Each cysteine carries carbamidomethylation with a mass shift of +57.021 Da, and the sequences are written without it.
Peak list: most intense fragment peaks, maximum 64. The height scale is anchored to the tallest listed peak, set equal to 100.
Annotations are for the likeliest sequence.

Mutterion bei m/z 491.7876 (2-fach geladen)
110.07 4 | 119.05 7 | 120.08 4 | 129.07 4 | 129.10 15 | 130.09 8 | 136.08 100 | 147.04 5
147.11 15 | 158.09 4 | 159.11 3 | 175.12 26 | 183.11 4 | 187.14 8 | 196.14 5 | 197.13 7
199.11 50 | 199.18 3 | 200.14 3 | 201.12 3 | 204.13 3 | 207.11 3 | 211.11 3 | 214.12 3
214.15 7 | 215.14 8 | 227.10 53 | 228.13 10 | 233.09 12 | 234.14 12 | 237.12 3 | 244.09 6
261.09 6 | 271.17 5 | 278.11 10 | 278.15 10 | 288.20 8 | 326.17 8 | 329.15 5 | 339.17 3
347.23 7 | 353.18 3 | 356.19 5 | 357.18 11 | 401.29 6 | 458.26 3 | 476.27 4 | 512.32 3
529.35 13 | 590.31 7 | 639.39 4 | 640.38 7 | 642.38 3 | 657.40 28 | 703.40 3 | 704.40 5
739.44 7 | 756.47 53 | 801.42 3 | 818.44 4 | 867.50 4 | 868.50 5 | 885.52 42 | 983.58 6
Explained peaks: 158.09 is y1-17, 175.12 is y1, 199.11 is a2, 200.14 is internal VQ-28, 227.10 is b2, 228.13 is internal VQ, 271.17 is y2-17, 288.20 is y2, 326.17 is b3, 339.17 is internal EVQ-18, 356.19 is internal VQQ, 357.18 is internal EVQ, 401.29 is y3, 512.32 is y4-17, 529.35 is y4, 640.38 is y5-17, 657.40 is y5, 756.47 is y6, 867.50 is y7-18, 868.50 is y7-17, 885.52 is y7
Leading candidate: PEVQQILR
Confidence: 99%
Could also be: none found
Mods: none
Theoretical neutral mass: 981.5607 Da
Mass error: -0.1 ppm
Backbone bonds with an ion: 7 of 7
Specificity: one end was not made by the enzyme
Stretches of unproven order: none

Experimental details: Species listed for the study: Spodoptera frugiperda and Trichoplusia ni. Conditions of this sample: strain: Sf21; material: cells; extract: tryptic peptides, high pH reversed-phase prefractionated; method: MaxQuant Andromeda peak list, HCD FTMS. Enzymatic digestion was performed using trypsin. Fragments with a clear isotope pattern were recalculated as singly charged ions.